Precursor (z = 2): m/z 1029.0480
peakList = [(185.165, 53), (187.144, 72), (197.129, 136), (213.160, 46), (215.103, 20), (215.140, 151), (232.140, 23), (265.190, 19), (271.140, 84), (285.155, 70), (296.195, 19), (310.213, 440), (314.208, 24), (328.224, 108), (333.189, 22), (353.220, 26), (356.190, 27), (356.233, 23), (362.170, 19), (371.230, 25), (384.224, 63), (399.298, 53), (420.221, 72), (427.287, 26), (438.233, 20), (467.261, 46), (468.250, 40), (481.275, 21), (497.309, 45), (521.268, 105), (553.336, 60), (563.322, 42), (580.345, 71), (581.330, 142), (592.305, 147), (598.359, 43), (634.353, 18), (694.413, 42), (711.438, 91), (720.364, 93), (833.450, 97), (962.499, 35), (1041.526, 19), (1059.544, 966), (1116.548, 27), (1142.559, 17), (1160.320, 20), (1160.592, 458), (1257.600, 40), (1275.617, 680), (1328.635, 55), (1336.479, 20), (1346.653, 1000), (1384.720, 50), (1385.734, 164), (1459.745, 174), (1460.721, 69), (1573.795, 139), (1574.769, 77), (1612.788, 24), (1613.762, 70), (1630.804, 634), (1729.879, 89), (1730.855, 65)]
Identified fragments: 232.140 (y2); 333.189 (y3); 420.221 (y4); 521.268 (y5); 592.305 (y6); 720.364 (y7); 833.450 (y8); 962.499 (y9); 1059.544 (y10); 1160.592 (y11); 1275.617 (y12); 1346.653 (y13); 1459.745 (y14); 1573.795 (y15); 1630.804 (y16); 1729.879 (y17); 215.140 (b2); 328.224 (b3); 427.287 (b4); 598.359 (b6); 711.438 (b7); 1041.526 (y10-18); 1257.600 (y12-18); 1328.635 (y13-18); 1612.788 (y16-18); 1613.762 (y16-17); 197.129 (b2-18); 310.213 (b3-18); 580.345 (b6-18); 581.330 (b6-17); 694.413 (b7-17); 187.144 (a2); 399.298 (a4); 185.165 (internal-IV-28); 213.160 (internal-IV); 271.140 (internal-VGN); 285.155 (internal-GNL); 296.195 (internal-TIV-18); 314.208 (internal-TIV); 371.230 (internal-TIVG); 384.224 (internal-IVGN); 468.250 (internal-PELQ)
What it could be:
1. ITIVGNLADTPELQATSTGR: very strong, 99%
Modifications: none
Precursor mass error: +0.7 ppm
Matched intensity: 88%
Source protein: Single-stranded DNA-binding protein (BJF96_g4589, A0A2J8DKV1)
Protein positions: 30-49
Protein's organism: Verticillium dahliae
Observed mass: 2056.081 Da
Residues whose order the peaks leave open: I1-T2, G19-R20

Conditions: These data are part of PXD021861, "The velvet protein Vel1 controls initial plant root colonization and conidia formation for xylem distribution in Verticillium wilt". Taxon: Verticillium dahliae JR2. Sample conditions: strain: JR2; material: mycelium; medium: potato dextrose medium; time: 72 h growth; extract: GFP-Trap affinity pull-down. The proteins had been digested by trypsin. The instrument used was Q Exactive HF. Multiply charged fragments may be listed at their singly charged m/z, since the data were charge-deconvoluted.